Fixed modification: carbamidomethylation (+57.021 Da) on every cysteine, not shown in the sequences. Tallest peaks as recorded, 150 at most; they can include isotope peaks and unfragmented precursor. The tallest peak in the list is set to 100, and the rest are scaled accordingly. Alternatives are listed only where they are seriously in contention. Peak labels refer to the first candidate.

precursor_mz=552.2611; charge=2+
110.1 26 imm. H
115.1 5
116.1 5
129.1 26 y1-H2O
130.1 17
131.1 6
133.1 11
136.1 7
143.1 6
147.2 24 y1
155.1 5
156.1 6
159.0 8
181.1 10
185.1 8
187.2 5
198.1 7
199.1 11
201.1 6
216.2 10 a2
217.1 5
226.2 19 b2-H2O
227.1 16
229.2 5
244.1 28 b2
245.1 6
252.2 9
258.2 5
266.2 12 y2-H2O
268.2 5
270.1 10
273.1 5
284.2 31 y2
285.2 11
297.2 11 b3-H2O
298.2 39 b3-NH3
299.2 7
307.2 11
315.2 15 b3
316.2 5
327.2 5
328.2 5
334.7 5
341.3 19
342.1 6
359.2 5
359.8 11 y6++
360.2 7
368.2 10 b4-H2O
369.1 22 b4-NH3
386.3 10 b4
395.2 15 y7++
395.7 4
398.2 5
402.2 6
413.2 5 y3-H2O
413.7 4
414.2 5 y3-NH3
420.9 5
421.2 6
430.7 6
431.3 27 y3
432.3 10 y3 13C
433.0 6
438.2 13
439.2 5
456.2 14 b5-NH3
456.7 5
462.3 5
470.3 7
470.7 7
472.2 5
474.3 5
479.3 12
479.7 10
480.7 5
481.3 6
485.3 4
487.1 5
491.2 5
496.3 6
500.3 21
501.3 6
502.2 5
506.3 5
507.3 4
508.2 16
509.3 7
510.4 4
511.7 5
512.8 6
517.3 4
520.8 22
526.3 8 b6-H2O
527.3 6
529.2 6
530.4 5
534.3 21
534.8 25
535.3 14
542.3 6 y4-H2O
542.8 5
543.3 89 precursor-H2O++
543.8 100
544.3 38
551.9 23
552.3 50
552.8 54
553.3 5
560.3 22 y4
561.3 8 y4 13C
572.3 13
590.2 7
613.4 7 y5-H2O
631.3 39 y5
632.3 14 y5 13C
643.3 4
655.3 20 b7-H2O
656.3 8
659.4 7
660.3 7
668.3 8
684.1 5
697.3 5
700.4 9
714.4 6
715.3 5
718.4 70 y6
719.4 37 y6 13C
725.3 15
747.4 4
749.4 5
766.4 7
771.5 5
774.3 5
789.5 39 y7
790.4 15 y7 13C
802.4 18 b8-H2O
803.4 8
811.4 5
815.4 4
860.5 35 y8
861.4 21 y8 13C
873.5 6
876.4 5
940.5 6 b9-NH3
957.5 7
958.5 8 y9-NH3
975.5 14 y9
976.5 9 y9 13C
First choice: QDAASAEFHK
Chance of being right: 99%
Chemical formula: C47H70N14O17; Monoisotopic mass: 1102.5043 Da; Mass error: +3.0 ppm; Matched intensity: 45%; Species: Nitrosopumilus maritimus; Measured neutral mass: 1102.508 Da

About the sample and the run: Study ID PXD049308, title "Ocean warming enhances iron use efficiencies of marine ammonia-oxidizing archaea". Organism: Nitrosopumilus maritimus SCM1. Mid-exponential cells; proteins extracted by modified bead-beating method, trypsin digested; LC-MS/MS on Dionex nanoLC coupled to Thermo Orbitrap Fusion. The sample: strain: SCM1; material: whole cells; medium: trace metal clean medium with 1 mM ammonia. The protease here was trypsin. Spectra were acquired on Orbitrap Fusion. Fragment m/z values are accurate only to about 0.5.